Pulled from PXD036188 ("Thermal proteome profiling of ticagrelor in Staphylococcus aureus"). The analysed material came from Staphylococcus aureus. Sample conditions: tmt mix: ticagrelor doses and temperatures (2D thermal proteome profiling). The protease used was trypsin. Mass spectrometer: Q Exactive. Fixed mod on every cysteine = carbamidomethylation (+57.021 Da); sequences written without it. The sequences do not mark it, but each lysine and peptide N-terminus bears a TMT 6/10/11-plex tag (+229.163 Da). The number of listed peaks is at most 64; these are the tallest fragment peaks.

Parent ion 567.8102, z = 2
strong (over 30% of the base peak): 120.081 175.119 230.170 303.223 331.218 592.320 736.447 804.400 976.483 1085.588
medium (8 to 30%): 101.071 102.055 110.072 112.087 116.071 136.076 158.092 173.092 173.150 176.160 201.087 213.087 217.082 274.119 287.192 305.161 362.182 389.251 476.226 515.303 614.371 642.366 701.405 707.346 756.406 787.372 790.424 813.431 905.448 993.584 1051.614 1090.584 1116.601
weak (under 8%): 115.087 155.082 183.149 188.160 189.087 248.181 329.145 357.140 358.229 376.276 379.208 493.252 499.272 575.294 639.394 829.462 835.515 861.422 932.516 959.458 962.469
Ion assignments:
112.087	R-NH3 immonium
120.081	F immonium
158.092	y1-NH3+
175.119	y1+
213.087	internal PD
230.170	cleaved tag
303.223	a1+
305.161	y2-NH3+
329.145	internal DVN
331.218	b1+
362.182	y3-NH3+
379.208	y3+
476.226	y4-NH3+
493.252	y4+
515.303	a3+
575.294	y5-NH3+
592.320	y5+
614.371	a4+
642.366	b4+
707.346	y6+
756.406	b5+
787.372	y7-NH3+
804.400	y7+
813.431	b6+
Candidate: TPDVNGFR
Chance of being right: 99%
Mods: only the fixed ones
Molecular formula: C47[13C]4H80N13[15N]O15
Cleavages seen: 7 of 7
Protein's organism: Staphylococcus aureus